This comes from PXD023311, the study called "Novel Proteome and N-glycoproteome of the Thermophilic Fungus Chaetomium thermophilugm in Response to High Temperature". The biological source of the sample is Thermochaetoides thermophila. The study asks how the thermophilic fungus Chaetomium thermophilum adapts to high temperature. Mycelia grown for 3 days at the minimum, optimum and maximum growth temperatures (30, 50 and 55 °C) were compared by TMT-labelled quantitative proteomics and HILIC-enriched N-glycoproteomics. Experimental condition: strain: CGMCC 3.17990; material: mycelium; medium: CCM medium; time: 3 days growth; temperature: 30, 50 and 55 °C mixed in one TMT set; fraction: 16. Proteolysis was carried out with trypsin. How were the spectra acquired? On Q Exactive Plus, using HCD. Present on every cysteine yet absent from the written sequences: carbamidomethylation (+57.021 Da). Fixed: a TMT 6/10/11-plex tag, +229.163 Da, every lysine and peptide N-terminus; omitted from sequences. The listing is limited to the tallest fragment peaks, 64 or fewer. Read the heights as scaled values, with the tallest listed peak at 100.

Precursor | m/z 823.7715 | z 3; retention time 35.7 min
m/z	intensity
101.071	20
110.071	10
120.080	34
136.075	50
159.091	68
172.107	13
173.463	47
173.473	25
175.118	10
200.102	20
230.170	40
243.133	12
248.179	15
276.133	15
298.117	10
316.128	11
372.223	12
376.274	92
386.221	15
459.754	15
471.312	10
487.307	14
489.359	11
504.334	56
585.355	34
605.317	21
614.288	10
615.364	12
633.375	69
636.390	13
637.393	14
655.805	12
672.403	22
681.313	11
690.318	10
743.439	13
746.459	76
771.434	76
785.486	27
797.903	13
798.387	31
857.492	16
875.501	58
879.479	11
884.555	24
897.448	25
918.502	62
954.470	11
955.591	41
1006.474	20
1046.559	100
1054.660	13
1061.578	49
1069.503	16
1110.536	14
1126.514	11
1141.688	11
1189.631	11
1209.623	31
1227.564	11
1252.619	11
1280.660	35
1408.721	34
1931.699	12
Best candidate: LQNWFQYAQWELEQK
ID confidence: 0.99
Other possibilities: -
PTMs: only the fixed ones
Theoretical neutral mass: 2468.2894 Da
Matched intensity: 66%
Backbone bonds with an ion: 13 of 14
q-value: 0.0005
Observed mass: 2468.293 Da
Residues the ladder does not order: L1-Q2
Peaks accounted for: 376.274 y1; 504.334 y2; 633.375 y3; 746.459 y4; 875.501 y5; 1061.578 y6; 1189.631 y7; 471.312 b2; 585.355 b3; 771.434 b4; 918.502 b5; 1046.559 b6; 1209.623 b7; 1280.660 b8; 1408.721 b9; 487.307 y2-17; 615.364 y3-18; 857.492 y5-18; 743.439 a4; 172.107 AQ-28 internal; 200.102 AQ internal; 243.133 EL internal; 276.133 FQ internal; 298.117 WE-18 internal; 316.128 WE internal; 101.071 immonium Q; 120.080 immonium F; 136.075 immonium Y; 159.091 immonium W; 230.170 cleaved tag